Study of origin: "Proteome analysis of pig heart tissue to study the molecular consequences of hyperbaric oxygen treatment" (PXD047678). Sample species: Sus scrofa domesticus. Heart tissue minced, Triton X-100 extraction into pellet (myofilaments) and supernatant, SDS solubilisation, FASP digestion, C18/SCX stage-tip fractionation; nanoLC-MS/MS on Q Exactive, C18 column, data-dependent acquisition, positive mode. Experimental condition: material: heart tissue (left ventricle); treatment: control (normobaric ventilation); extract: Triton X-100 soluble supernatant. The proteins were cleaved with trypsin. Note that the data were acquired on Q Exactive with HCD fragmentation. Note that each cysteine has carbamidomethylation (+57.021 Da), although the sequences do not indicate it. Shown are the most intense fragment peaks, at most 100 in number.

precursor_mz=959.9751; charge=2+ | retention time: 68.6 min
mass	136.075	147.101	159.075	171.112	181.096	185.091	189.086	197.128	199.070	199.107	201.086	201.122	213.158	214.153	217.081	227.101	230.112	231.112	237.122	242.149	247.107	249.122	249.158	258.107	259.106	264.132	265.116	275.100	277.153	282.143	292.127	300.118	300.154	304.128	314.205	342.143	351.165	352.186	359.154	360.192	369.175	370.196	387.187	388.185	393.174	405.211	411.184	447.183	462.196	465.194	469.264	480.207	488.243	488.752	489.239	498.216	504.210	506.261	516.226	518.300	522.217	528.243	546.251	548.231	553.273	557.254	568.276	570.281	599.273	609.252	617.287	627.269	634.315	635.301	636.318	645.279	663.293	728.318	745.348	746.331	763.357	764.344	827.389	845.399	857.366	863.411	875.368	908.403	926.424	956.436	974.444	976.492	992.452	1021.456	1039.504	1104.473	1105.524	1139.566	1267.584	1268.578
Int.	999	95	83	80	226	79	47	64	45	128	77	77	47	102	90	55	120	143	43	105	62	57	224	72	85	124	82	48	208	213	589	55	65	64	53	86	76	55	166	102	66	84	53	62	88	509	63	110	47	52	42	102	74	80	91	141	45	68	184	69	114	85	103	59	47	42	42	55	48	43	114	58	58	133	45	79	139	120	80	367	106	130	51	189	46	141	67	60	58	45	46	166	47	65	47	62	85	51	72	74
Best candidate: TGAEPTTSEFTVLM[Oxidation]HGPK (confidence 0.20); TGAEPTTSEFTVLMHGP[Oxidation]K (confidence 0.10)
Measured neutral mass: 1917.936 Da
What each peak is, assuming the first:
159.075  b2
230.112  b3
359.154  b4
557.254  b6
845.399  y15^2
1104.473  b11-H2O